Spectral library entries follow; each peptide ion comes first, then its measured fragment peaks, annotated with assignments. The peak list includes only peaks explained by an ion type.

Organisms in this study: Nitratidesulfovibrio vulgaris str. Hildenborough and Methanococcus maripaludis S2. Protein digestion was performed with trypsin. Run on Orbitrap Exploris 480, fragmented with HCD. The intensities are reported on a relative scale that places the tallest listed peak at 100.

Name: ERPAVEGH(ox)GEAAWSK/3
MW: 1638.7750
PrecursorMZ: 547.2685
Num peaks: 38
102.055 34 a1
110.072 17 Imm-H
129.103 100 y1-H2O
130.087 19 y1-NH3
147.113 35 y1
159.077 7 int. EG-CO
159.093 25 Imm-W
187.071 12 int. EG
216.135 9 y2-H2O
234.146 53 y2
269.126 26 b2-NH3
277.156 23 b5++
286.152 26 b2
420.226 49 y3
426.248 9 a4
436.227 10 b4-H2O
454.243 72 b4
470.718 26 y9-H2O++
475.230 9 b9++
491.264 37 y4
525.317 53 a5
530.748 13 b10-H2O++
541.264 27 precursor-H2O+++
553.312 99 b5
562.302 45 y5
566.267 11 b11-H2O++
654.356 15 a6
664.342 9 b6-H2O
682.356 53 b6
691.338 9 y6
721.364 8 b7-H2O
739.380 14 b7
748.367 43 y7
884.391 19 y8-NH3
892.424 9 b8
958.440 13 y9
1069.473 11 y10-H2O
1087.479 8 y10
How sure: strong

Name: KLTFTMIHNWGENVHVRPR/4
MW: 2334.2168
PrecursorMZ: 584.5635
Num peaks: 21
110.072 53 Imm-H
120.081 24 Imm-F
175.120 26 y1
439.259 18 y7++
500.923 38 y12+++
532.292 45 y9++
580.310 38 precursor-NH3++++
580.558 18 precursor-NH3++++ 13C
615.982 28 y15+++
625.330 58 y10++
665.007 23 y16+++
673.844 24 y11-NH3++
682.355 100 y11++
698.689 91 y17+++
750.883 100 y12++
807.426 38 y13++
835.477 17 b7
872.951 27 y14++
873.450 37 y14++ 13C
923.466 46 y15++
997.013 17 y16++
How sure: very strong